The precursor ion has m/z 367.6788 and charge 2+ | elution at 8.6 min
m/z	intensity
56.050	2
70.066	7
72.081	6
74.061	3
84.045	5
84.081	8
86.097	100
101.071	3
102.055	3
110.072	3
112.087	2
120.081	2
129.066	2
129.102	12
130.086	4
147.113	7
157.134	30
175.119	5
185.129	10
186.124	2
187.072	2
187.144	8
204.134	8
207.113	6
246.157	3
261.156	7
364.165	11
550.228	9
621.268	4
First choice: LAGECGGK
Assignment confidence: 99%
Monoisotopic mass: 733.3429 Da
Mass error: +0.2 ppm
Intensity explained: 83%
Cleavages seen: 6 of 7
Order taken from the database: G3-E4
Ion assignments:
* 147.113 = y(1)
* 204.134 = y(2)
* 261.156 = y(3)
* 364.165 = y(4)
* 550.228 = y(6)
* 621.268 = y(7)
* 185.129 = b(2)
* 129.102 = y(1)-H2O
* 130.086 = y(1)-NH3
* 186.124 = y(2)-H2O
* 157.134 = a(2)
* 101.071 = internal-AG-CO
* 129.066 = internal-AG
* 187.072 = internal-GE
* 84.045 = immonium E-H2O
* 84.081 = immonium K-NH3
* 86.097 = immonium L/I
* 102.055 = immonium E

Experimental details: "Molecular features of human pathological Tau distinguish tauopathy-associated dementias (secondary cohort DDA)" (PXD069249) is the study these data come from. Sample species: Homo sapiens. The sample: material: brain tissue, Brodmann area 39; extract: sarkosyl-insoluble fraction; clinical group: progressive supranuclear palsy. The proteins were cleaved with trypsin. For these measurements the instrument was Q Exactive HF and fragmentation was done by HCD.